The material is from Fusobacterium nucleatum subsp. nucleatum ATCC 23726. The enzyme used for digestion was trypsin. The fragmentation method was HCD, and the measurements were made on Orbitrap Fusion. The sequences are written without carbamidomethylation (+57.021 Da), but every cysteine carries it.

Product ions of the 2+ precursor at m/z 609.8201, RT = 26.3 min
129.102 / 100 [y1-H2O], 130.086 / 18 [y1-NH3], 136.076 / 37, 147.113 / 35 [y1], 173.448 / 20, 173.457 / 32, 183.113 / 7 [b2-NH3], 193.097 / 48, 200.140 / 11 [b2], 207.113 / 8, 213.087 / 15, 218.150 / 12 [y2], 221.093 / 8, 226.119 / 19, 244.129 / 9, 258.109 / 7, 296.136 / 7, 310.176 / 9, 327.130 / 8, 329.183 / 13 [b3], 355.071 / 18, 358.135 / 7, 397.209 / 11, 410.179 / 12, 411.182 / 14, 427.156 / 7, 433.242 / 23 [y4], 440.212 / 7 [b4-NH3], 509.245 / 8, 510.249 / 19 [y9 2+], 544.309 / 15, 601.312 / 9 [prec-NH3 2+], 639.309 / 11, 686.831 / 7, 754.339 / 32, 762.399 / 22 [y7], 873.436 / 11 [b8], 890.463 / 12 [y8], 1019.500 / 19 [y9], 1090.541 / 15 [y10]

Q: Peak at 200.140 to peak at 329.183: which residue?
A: The difference is 129.043, which corresponds to glutamine (Q) with deamidation, residue mass 129.043.

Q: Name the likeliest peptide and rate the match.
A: KAQ[+0.9840]QSLESQAK (almost certain)

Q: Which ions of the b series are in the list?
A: b2, b3 and b8.

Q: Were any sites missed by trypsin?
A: 1 found, after K1.